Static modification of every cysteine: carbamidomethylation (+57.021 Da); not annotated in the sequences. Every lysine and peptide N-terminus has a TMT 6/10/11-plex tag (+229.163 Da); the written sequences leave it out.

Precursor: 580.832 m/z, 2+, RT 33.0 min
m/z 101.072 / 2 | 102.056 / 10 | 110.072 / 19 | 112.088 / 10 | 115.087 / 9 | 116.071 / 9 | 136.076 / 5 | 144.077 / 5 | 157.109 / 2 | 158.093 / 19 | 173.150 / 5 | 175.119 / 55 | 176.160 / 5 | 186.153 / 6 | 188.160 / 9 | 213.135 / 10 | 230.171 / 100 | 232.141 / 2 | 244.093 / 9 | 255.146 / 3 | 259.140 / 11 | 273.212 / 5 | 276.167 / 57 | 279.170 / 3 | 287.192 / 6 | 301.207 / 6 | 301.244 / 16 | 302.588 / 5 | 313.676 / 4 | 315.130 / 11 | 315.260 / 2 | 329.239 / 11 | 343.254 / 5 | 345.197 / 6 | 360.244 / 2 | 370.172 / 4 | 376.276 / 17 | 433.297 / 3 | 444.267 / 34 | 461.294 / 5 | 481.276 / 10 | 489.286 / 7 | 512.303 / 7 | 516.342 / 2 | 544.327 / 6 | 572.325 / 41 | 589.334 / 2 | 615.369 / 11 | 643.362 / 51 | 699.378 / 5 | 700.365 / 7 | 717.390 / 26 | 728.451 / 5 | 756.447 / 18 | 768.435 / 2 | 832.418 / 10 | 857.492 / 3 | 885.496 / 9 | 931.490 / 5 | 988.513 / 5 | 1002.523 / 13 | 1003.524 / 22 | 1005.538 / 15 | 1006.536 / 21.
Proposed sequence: VDQALETR
ID confidence: confident, 99%
PTMs: only the fixed ones | Theoretical neutral mass: 1159.6400 Da | Matched intensity: 67% | Source protein: Integrin alpha-7 (Itga7, Q61738) | Protein's organism: Mus musculus | Measured neutral mass: 1159.649 Da | Residues whose order the peaks leave open: none
Ions assigned: 230.171 [intact tag], 276.167 [y2], 175.119 [y1], 643.362 [b4], 572.325 [b3], 444.267 [b2], 717.390 [y6], 158.093 [y1-NH3], 756.447 [b5], 301.244 [a1], 329.239 [b1], 615.369 [a4], 315.130 [int(DQA)], 259.140 [y2-NH3], 112.088 [immonium R-NH3], 102.056 [immonium E], 832.418 [y7], 885.496 [b6], 244.093 [int(DQ)], 700.365 [y6-NH3], 544.327 [a3], 728.451 [a5], 699.378 [y6-H2O], 857.492 [a6], 589.334 [y5], 101.072 [immonium Q], 157.109 [y1-H2O]

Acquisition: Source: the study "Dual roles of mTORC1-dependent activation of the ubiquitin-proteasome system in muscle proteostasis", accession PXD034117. Source organism: Mus musculus. Recorded for this sample: material: skeletal muscle. The peptides come from proteins digested with trypsin. Source instrument: Q Exactive HF.